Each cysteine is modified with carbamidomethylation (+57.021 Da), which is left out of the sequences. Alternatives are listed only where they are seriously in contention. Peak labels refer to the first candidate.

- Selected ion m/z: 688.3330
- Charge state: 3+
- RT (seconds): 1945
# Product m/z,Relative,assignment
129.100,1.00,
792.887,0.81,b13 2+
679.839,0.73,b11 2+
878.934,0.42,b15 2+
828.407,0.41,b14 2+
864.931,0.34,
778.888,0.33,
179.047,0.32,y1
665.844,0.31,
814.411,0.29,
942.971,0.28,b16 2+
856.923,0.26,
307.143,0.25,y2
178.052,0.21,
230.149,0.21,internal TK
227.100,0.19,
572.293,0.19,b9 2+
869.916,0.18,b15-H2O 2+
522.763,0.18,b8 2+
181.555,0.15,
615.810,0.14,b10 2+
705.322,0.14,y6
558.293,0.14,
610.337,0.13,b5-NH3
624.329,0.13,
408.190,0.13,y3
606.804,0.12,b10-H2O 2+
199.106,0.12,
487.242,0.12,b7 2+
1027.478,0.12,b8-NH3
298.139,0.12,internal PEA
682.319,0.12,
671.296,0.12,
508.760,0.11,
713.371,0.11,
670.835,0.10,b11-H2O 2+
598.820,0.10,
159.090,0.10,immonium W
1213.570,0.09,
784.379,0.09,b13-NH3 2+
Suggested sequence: RRSVQWCAVSQPEATKC, probability 0.99
Chemical formula: C85H139N29O27S2 | Monoisotopic mass: 2061.9837 Da | Intensity explained: 56% | Bonds covered: 9 of 16 | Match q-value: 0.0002 | Source protein: Lactotransferrin (LTF, P02788) | Taxon: Homo sapiens | Residues whose order the peaks leave open: R1-C7, P12-E13

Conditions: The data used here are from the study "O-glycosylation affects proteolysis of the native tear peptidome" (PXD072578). organism=Homo sapiens. Sample details: material: tear fluid; extract: endogenous peptides (10 kDa filtrate). Data were acquired on peptides that had not been treated with a protease. Instrument: Orbitrap Eclipse (fragmentation by HCD).